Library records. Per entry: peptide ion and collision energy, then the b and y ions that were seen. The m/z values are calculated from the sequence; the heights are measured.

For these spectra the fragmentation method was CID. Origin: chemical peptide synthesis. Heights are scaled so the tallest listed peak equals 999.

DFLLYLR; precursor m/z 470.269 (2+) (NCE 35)
MZ=175.119; y=74; label=y1
MZ=263.103; y=617; label=b2
MZ=282.679; y=3; label=y4++
MZ=288.203; y=145; label=y2
MZ=339.221; y=72; label=y5++
MZ=376.187; y=780; label=b3
MZ=412.755; y=14; label=y6++
MZ=451.266; y=938; label=y3
MZ=489.271; y=448; label=b4
MZ=564.350; y=999; label=y4
MZ=652.334; y=98; label=b5
MZ=677.434; y=991; label=y5
MZ=765.418; y=65; label=b6
MZ=824.503; y=1; label=y6

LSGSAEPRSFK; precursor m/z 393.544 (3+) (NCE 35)
MZ=147.113; y=3; label=y1
MZ=191.110; y=1; label=y3++
MZ=201.123; y=209; label=b2
MZ=258.145; y=2; label=b3
MZ=317.687; y=303; label=y5++
MZ=345.177; y=12; label=b4
MZ=381.213; y=16; label=y3
MZ=382.208; y=95; label=y6++
MZ=416.214; y=3; label=b5
MZ=417.727; y=42; label=y7++
MZ=443.225; y=2; label=b9++
MZ=461.243; y=43; label=y8++
MZ=489.754; y=999; label=y9++
MZ=516.759; y=10; label=b10++
MZ=533.270; y=622; label=y10++
MZ=545.257; y=27; label=b6
MZ=634.367; y=12; label=y5
MZ=763.410; y=1; label=y6
MZ=834.447; y=1; label=y7
MZ=921.479; y=1; label=y8

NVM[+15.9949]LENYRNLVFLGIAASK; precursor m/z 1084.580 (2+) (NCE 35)
MZ=305.182; y=16; label=y3
MZ=361.154; y=54; label=b3
MZ=376.219; y=164; label=y4
MZ=453.276; y=12; label=y9++
MZ=474.238; y=25; label=b4
MZ=489.303; y=55; label=y5
MZ=509.818; y=19; label=y10++
MZ=546.325; y=397; label=y6
MZ=575.769; y=28; label=b9++
MZ=603.281; y=28; label=b5
MZ=632.311; y=111; label=b10++
MZ=659.409; y=322; label=y7
MZ=681.845; y=147; label=b11++
MZ=717.324; y=115; label=b6
MZ=726.422; y=83; label=y13++
MZ=755.380; y=133; label=b12++
MZ=783.444; y=244; label=y14++
MZ=806.477; y=865; label=y8
MZ=811.922; y=152; label=b13++
MZ=840.432; y=498; label=b14++
MZ=880.387; y=163; label=b7
MZ=896.974; y=77; label=b15++
MZ=904.507; y=128; label=y16++
MZ=905.545; y=262; label=y9
MZ=932.493; y=199; label=b16++
MZ=968.011; y=210; label=b17++
MZ=978.025; y=447; label=y17++
MZ=1011.527; y=247; label=b18++
MZ=1018.630; y=286; label=y10
MZ=1027.559; y=226; label=y18++
MZ=1036.488; y=249; label=b8
MZ=1132.672; y=142; label=y11
MZ=1150.531; y=124; label=b9
MZ=1263.615; y=248; label=b10
MZ=1288.774; y=72; label=y12
MZ=1362.683; y=999; label=b11
MZ=1451.837; y=111; label=y13
MZ=1509.752; y=455; label=b12
MZ=1565.880; y=217; label=y14
MZ=1622.836; y=813; label=b13
MZ=1679.857; y=131; label=b14
MZ=1694.922; y=97; label=y15
MZ=1792.941; y=453; label=b15
MZ=1808.006; y=82; label=y16
MZ=1863.979; y=228; label=b16
MZ=1935.016; y=156; label=b17
MZ=1955.042; y=13; label=y17

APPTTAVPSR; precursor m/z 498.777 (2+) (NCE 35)
MZ=169.097; y=143; label=b2
MZ=175.119; y=3; label=y1
MZ=262.151; y=3; label=y2
MZ=265.158; y=1; label=y5++
MZ=266.150; y=23; label=b3
MZ=315.682; y=1; label=y6++
MZ=359.204; y=246; label=y3
MZ=366.206; y=1; label=y7++
MZ=367.198; y=51; label=b4
MZ=414.732; y=472; label=y8++
MZ=458.272; y=145; label=y4
MZ=463.259; y=559; label=y9++
MZ=468.245; y=95; label=b5
MZ=529.309; y=157; label=y5
MZ=539.282; y=104; label=b6
MZ=630.357; y=115; label=y6
MZ=638.351; y=199; label=b7
MZ=731.405; y=63; label=y7
MZ=735.404; y=3; label=b8
MZ=822.436; y=4; label=b9
MZ=828.457; y=999; label=y8
MZ=925.510; y=1; label=y9

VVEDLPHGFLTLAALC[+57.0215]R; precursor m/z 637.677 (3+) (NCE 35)
MZ=199.144; y=113; label=b2
MZ=224.620; y=3; label=y3++
MZ=260.139; y=9; label=y4++
MZ=295.658; y=10; label=y5++
MZ=328.187; y=56; label=b3
MZ=335.150; y=199; label=y2
MZ=352.200; y=60; label=y6++
MZ=395.708; y=6; label=b7++
MZ=402.723; y=76; label=y7++
MZ=424.219; y=3; label=b8++
MZ=443.214; y=47; label=b4
MZ=448.234; y=592; label=y3
MZ=459.266; y=28; label=y8++
MZ=497.753; y=64; label=b9++
MZ=519.271; y=798; label=y4
MZ=532.800; y=38; label=y9++
MZ=554.295; y=227; label=b10++
MZ=556.298; y=107; label=b5
MZ=561.310; y=14; label=y10++
MZ=590.308; y=999; label=y5
MZ=604.819; y=357; label=b11++
MZ=653.350; y=57; label=b6
MZ=678.366; y=282; label=y12++
MZ=696.880; y=814; label=b13++
MZ=703.392; y=218; label=y6
MZ=790.409; y=105; label=b7
MZ=792.422; y=444; label=y14++
MZ=804.440; y=208; label=y7
MZ=917.524; y=38; label=y8
MZ=994.499; y=45; label=b9
MZ=1064.592; y=1; label=y9
MZ=1107.583; y=96; label=b10
MZ=1121.614; y=16; label=y10
MZ=1208.631; y=77; label=b11
MZ=1258.672; y=1; label=y11
MZ=1321.715; y=12; label=b12
MZ=1463.789; y=2; label=b14